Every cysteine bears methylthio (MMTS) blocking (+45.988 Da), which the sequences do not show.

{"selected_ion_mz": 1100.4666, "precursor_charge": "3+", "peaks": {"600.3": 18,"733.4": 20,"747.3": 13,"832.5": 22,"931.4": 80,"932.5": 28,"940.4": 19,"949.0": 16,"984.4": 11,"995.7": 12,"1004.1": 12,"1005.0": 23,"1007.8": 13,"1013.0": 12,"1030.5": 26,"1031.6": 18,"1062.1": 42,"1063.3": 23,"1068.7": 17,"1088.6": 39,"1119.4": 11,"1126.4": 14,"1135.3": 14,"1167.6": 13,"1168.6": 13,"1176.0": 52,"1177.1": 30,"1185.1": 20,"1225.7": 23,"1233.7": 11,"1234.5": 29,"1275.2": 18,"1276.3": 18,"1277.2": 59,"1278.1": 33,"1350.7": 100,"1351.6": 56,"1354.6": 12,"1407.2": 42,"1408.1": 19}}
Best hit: ECAHLFSDIDDEGACFTDAHVVVSAIATDR, strong, 90%
Modified residues: only the fixed ones
Precursor error: -7.9 ppm
Explained intensity: 63%
Bond coverage: 14 of 29
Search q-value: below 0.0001
Protein match: Peptidase C1A papain C-terminal domain-containing protein (BEMITA_LOCUS5335, A0A9P0A8C5)
Location: 104-133
Protein's organism: Bemisia tabaci
Precursor neutral mass: 3298.378 Da
Assigned peaks:
b5+	600.3
y7+	733.4
b6+	747.3
y8+	832.5
y9+	931.4
y9+ M+1	932.5
y18++	940.4
b28+++ or y19++	1004.1
y28+++	1007.8
y10+	1030.5
y20++	1062.1
y21++	1119.4
b20-H2O++	1126.4
b20++	1135.3
y11+	1167.6
y22++	1176.0
b21++	1185.1
y23++	1233.7
b22++	1234.5
y24++	1277.2
y25++	1350.7
y26++	1407.2

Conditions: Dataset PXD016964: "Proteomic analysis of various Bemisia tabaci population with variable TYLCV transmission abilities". Source species: Bemisia tabaci. Protein digestion was performed with trypsin. Instrument | LTQ Orbitrap Velos. Expect fragment mass errors of up to 0.5 m/z.